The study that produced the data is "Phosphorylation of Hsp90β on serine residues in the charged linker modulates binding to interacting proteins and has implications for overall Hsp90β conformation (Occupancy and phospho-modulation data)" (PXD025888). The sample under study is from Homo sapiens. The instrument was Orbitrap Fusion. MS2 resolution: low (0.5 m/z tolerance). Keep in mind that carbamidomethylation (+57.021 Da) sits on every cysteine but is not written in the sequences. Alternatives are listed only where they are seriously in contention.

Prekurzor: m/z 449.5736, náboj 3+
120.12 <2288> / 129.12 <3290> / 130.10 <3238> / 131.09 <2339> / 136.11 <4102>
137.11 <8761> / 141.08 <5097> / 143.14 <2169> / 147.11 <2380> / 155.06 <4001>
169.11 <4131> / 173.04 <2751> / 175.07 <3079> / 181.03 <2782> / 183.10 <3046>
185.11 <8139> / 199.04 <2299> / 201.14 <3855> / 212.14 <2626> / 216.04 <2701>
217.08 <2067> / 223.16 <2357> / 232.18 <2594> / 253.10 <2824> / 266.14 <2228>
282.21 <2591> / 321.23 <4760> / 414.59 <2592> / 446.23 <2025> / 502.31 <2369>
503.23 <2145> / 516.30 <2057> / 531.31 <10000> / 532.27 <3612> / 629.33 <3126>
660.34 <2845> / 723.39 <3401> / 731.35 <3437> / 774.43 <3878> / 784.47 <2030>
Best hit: SQEDLNEPIK[Label:13C(6)15N(2)]R[Label:13C(6)15N(4)]
ID confidence: firm, 99%
Molecular formula: C43[13C]12H93N11[15N]6O21
Theoretical neutral mass: 1345.6957 Da
Mass error: +2.5 ppm
Bonds covered: 7 of 10
From protein: CLIP-associating protein 1 (CLASP1, Q7Z460)
Position in protein: 1196-1206
Taxon: Homo sapiens
Neutral mass: 1345.699 Da
Peak identities:
173.04 → b3++
185.11 → y1
199.04 → b2-NH3
216.04 → b2
266.14 → y4++
321.23 → y2
531.31 → y4
532.27 → y4 isotope
660.34 → y5
774.43 → y6